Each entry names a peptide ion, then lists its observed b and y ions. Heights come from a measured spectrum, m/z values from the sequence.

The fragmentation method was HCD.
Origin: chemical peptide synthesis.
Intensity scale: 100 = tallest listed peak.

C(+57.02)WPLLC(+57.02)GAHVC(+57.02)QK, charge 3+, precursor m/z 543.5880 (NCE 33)
147.1128:49 <y(1)>
275.1714:8 <y(2)>
347.1172:24 <b(2)>
435.2020:26 <y(3)>
480.2129:20 <y(8)^2+>
534.2704:14 <y(4)>
536.7549:37 <y(9)^2+>
593.2970:27 <y(10)^2+>
641.8234:100 <y(11)^2+>
671.3293:26 <y(5)>
742.3665:11 <y(6)>
799.3879:42 <y(7)>
959.4186:59 <y(8)>
1072.5027:64 <y(9)>
1185.5867:12 <y(10)>

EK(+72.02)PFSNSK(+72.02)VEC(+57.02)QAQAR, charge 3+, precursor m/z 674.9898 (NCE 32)
175.1190:32 <y(1)>
223.1295:1 <y(4)^2+>
246.1561:26 <y(2)>
330.1660:26 <b(2)>
374.2146:22 <y(3)>
427.2187:6 <b(3)>
431.6954:2 <y(7)^2+>
431.7007:2 <b(7)^2+>
445.2518:33 <y(4)>
481.2296:1 <y(8)^2+>
531.7587:2 <b(8)^2+>
573.3104:22 <y(5)>
581.2930:1 <b(9)^2+>
661.3192:7 <b(5)>
681.8251:2 <y(11)^2+>
725.8296:3 <b(11)^2+>
775.3621:8 <b(6)>
789.8589:2 <b(12)^2+>
862.3941:100 <b(7)>
1062.5103:3 <b(8)>
1161.5786:6 <b(9)>
1290.6212:1 <b(10)>

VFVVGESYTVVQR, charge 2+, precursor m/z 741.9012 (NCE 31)
175.1190:42 <y(1)>
247.1441:100 <b(2)>
303.1775:9 <y(2)>
346.2125:35 <b(3)>
383.2163:7 <y(6)^2+>
402.2459:5 <y(3)>
445.2809:3 <b(4)>
491.2536:3 <y(8)^2+>
501.3144:2 <y(4)>
569.2986:1 <y(10)^2+>
602.3621:13 <y(5)>
618.8328:3 <y(11)^2+>
631.3450:4 <b(6)>
692.3670:1 <y(12)^2+>
718.3770:1 <b(7)>
765.4254:11 <y(6)>
852.4574:21 <y(7)>
881.4404:3 <b(8)>
981.5000:14 <y(8)>
982.4880:6 <b(9)>
1038.5215:64 <y(9)>
1137.5898:45 <y(10)>
1236.6583:16 <y(11)>
1383.7267:1 <y(12)>

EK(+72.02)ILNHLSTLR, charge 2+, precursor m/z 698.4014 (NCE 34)
175.1190:45 <y(1)>
288.2030:10 <y(2)>
330.1660:86 <b(2)>
363.7165:9 <y(6)^2+>
389.2507:9 <y(3)>
420.7379:11 <y(7)^2+>
443.2500:28 <b(3)>
476.2827:40 <y(4)>
477.2800:15 <y(8)^2+>
533.8220:14 <y(9)^2+>
589.3668:38 <y(5)>
633.8801:10 <y(10)^2+>
726.4257:60 <y(6)>
807.4359:8 <b(6)>
840.4686:79 <y(7)>
920.5200:5 <b(7)>
953.5527:100 <y(8)>
1066.6367:58 <y(9)>

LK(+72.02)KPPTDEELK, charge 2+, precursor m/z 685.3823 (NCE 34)
147.1128:9 <y(1)>
260.1969:6 <y(2)>
314.2074:28 <b(2)>
464.7347:6 <y(8)^2+>
518.2820:4 <y(4)>
528.7822:4 <y(9)^2+>
539.3552:1 <b(4)>
555.7875:1 <b(9)^2+>
628.8403:2 <y(10)^2+>
633.3090:4 <y(5)>
734.3567:3 <y(6)>
831.4094:16 <y(7)>
928.4622:100 <y(8)>
1056.5571:23 <y(9)>
1110.5677:3 <b(9)>

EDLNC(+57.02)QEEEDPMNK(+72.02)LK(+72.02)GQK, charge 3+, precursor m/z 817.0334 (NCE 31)
138.0893:2 <y(2)^2+>
147.1128:92 <y(1)>
245.0768:36 <b(2)>
275.1714:18 <y(2)>
332.1928:71 <y(3)>
358.1609:25 <b(3)>
423.2582:10 <y(6)^2+>
472.2038:13 <b(4)>
480.2797:5 <y(7)^2+>
532.3090:51 <y(4)>
594.3263:100 <y(9)^2+>
632.2344:6 <b(5)>
645.3930:44 <y(5)>
651.8397:22 <y(10)^2+>
845.5091:41 <y(6)>
959.5520:52 <y(7)>
1090.5925:7 <y(8)>
1151.9938:1 <b(18)^2+>
1187.6453:47 <y(9)>
1431.7148:3 <y(11)>
1689.8000:5 <y(13)>

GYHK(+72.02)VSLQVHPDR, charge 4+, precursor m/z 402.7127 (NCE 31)
175.1190:79 <y(1)>
194.1030:15 <y(3)^2+>
221.0921:2 <b(2)>
262.6324:16 <y(4)^2+>
279.6372:9 <b(4)^2+>
288.8277:1 <y(7)^3+>
290.1459:3 <y(2)>
312.1666:9 <y(5)^2+>
317.8384:1 <y(8)^3+>
358.1510:27 <b(3)>
362.1977:1 <b(9)^3+>
372.6874:9 <b(6)^2+>
376.1959:21 <y(6)^2+>
387.1987:100 <y(3)>
417.5666:1 <y(10)^3+>
429.2294:6 <b(7)^2+>
432.7379:26 <y(7)^2+>
463.2529:31 <y(11)^3+>
476.2540:47 <y(8)^2+>
517.6073:5 <y(12)^3+>
524.2576:61 <y(4)>
525.7881:6 <y(9)^2+>
558.2671:24 <b(4)>
611.3224:1 <b(10)^2+>
623.3260:40 <y(5)>
625.8462:3 <y(10)^2+>
657.3355:6 <b(5)>
744.3675:3 <b(6)>
751.3846:19 <y(6)>
951.5007:2 <y(8)>
985.5101:2 <b(8)>